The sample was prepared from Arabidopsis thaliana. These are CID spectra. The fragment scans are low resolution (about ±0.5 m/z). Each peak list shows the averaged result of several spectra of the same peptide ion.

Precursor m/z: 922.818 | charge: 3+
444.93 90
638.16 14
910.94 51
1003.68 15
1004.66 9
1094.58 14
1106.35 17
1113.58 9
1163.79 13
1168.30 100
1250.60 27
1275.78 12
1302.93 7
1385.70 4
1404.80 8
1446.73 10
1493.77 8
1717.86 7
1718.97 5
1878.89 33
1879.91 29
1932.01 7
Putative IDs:
* [iTRAQ4plex]-STTPAFSEEGVLEAEADK[iTRAQ4plex]PDIK[iTRAQ4plex] (0.60)
* another sequence or form (0.40)
Marked peaks: 444.93 is y5 2+ | 1003.68 is y6 | 638.16 is y9 2+ | 1094.58 is b9 | 1250.60 is b11 | 1878.89 is b17 | 1385.70 is y10-H2O | 1004.66 is y6 M+1 | 1879.91 is b17 M+1